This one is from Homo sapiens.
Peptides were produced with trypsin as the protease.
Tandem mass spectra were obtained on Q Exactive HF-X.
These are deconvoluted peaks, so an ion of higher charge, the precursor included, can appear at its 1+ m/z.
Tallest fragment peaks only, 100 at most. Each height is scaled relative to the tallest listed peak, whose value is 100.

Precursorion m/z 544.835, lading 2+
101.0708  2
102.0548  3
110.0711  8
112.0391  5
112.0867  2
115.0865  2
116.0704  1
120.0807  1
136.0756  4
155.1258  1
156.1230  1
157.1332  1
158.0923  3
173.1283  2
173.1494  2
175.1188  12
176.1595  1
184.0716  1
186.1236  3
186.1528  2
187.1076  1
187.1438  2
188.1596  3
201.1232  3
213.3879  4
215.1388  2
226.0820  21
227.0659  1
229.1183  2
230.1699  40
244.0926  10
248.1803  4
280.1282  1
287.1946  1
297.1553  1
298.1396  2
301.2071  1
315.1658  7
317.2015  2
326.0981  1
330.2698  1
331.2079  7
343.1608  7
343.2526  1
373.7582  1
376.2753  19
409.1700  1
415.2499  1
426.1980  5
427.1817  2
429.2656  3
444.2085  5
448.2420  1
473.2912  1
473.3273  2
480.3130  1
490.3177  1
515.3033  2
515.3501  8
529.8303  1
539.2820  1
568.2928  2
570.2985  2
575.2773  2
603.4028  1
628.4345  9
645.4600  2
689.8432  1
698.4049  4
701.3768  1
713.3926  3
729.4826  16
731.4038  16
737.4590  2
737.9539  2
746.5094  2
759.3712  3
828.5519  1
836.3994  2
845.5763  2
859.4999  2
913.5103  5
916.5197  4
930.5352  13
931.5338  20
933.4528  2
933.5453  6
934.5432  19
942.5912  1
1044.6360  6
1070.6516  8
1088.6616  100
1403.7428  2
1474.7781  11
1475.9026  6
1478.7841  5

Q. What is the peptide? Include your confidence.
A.
* [+42.0106]-SNVTLRK[+229.1629] (prob. 98%)

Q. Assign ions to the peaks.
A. 102.0548 a1, 112.0867 immonium R-NH3, 226.0820 b2-H2O, 227.0659 b2-NH3, 230.1699 whole tag, 244.0926 b2, 315.1658 a3, 343.1608 b3, 373.7582 y4++, 376.2753 y1, 426.1980 b4-H2O, 427.1817 b4-NH3, 444.2085 b4, 480.3130 y6++, 515.3501 y2-NH3, 539.2820 b5-H2O, 628.4345 y3-NH3, 645.4600 y3, 713.3926 b6, 729.4826 y4-NH3, 746.5094 y4, 828.5519 y5-NH3, 845.5763 y5, 942.5912 y6-NH3, 1088.6616 prec

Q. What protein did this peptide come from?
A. Sciellin (SCEL, O95171), residues 2 to 8.